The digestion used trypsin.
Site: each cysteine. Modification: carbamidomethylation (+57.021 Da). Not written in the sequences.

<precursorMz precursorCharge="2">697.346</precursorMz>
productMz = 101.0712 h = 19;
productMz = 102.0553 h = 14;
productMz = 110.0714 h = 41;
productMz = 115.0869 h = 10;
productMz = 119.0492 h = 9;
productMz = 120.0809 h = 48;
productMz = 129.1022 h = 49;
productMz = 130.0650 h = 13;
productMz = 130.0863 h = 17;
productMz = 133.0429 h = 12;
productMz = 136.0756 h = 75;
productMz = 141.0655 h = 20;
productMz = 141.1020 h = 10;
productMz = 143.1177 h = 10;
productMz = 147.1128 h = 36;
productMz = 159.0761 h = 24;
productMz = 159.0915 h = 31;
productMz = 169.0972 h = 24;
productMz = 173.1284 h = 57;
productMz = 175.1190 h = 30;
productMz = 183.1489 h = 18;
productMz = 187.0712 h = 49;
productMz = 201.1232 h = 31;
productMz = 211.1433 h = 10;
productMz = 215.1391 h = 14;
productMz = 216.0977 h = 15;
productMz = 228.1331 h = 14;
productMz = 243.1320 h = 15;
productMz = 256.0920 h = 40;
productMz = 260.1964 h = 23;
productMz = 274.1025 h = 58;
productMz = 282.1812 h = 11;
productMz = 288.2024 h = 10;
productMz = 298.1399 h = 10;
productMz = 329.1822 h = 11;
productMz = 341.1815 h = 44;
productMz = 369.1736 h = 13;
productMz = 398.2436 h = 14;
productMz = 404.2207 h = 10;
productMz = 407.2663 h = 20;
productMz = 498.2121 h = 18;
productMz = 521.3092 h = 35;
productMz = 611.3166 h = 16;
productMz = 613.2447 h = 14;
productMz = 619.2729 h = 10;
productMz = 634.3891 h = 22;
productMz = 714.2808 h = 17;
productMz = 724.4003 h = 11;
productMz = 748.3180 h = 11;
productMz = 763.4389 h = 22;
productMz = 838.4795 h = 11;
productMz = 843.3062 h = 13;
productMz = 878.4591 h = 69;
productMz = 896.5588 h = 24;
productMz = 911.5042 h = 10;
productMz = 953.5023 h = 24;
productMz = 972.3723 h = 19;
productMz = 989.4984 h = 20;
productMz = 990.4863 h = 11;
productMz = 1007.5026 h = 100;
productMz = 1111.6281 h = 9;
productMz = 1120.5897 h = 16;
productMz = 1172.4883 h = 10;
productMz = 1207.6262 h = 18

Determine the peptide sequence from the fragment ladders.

Taking the precursor at m/z 697.346 with its charge of 2+, we get a neutral mass of 1392.677 Da.

y ions read from the C-terminal end; the starting point is water plus a proton (19.018):
y1 147.1128: +128.0950 = K
y2 260.1964: +113.0836 = L/I
y3 407.2663: +147.0699 = F
y4 521.3092: +114.0429 = N
y5 634.3891: +113.0799 = L/I
y6 763.4389: +129.0498 = E
y7 878.4591: +115.0202 = D
y8 1007.5026: +129.0435 = tentatively E
y9 1120.5897: +113.0871 = L/I
y10 1207.6262: +87.0365 = S
MH+ exceeds the last y ion by 186.06, corresponding to a gap that may be A + D, or E + G (this step gives no order)

b-ion series, N-terminus onward, starting at 1.007 (a proton):
b ion 187.0712: +186.0639 = a gap that may be W, or A + D, or E + G (this step gives no order)
b ion 274.1025: +87.0313 = S

Together the steps give [gap 186.0639]SL[gap 129.0435]DELNFLK, with each open stretch written as its mass. Read L as L or I.

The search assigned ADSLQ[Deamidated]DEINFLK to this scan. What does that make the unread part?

186.0639: AD, 186.064 by calculation
129.0435: Q[Deamidated], 129.043 by calculation
Total: 1392.677 Da calculated, 1392.677 Da from the precursor.

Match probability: 99%
Fragment ions:
mz,ion
102.0553,Imm-E
120.0809,Imm-F
129.1022,y1-H2O
130.0863,y1-NH3
147.1128,y1
159.0761,a2
173.1284,int SL-CO
187.0712,b2
201.1232,int SL
215.1391,int LQ[Deamidated]-CO
228.1331,int IN
243.1320,int LQ[Deamidated]
256.0920,b3-H2O
260.1964,y2
274.1025,b3
369.1736,b4-H2O
407.2663,y3
498.2121,b5-H2O
521.3092,y4
613.2447,b6-H2O
634.3891,y5
763.4389,y6
878.4591,y7
989.4984,y8-H2O
990.4863,y8-NH3
1007.5026,y8
1120.5897,y9
1207.6262,y10